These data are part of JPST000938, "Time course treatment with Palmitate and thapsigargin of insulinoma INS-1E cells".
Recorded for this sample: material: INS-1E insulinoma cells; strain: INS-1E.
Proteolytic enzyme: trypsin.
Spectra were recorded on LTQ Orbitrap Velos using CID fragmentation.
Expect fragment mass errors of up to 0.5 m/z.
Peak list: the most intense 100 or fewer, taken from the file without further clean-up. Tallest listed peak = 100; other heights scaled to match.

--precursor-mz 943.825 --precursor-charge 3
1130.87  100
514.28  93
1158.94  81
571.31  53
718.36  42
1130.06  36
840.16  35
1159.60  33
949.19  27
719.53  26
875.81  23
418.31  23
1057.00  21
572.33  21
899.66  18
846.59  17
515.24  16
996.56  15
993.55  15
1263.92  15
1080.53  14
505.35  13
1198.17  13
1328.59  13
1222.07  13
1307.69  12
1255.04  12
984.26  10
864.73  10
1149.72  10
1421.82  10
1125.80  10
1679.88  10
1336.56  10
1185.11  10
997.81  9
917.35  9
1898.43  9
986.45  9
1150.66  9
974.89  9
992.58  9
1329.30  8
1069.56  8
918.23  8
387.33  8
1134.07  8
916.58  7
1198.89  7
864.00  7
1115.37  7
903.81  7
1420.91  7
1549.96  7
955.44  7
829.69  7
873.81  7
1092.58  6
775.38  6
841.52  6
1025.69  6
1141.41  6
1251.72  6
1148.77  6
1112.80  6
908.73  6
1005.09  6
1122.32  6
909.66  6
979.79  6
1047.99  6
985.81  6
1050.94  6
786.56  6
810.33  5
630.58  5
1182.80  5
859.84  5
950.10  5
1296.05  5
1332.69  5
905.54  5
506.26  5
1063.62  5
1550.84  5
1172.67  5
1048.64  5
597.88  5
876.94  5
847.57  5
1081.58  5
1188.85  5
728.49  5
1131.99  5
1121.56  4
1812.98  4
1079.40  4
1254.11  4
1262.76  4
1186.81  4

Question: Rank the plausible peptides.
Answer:
  (+304.21)-LSPYVSNELLEEAFSQFGPIER (almost certain)

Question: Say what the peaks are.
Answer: 418.31 b1, 505.35 b2, 506.26 b2 M+1, 514.28 y4, 515.24 y4 M+1, 571.31 y5, 572.33 y5 M+1, 718.36 y6, 719.53 y6 M+1, 775.38 b11++, 840.16 b12++, 846.59 b5-H2O or y7, 875.81 b13++, 949.19 b14++, 992.58 b15++, 1048.64 b7-NH3, 1057.00 b16++, 1080.53 y9, 1081.58 y9 M+1, 1130.06 b17++, 1149.72 b18-H2O++, 1158.94 b18++, 1263.92 b20++, 1307.69 b9, 1328.59 b21++, 1420.91 b10, 1549.96 b11, 1550.84 b11 M+1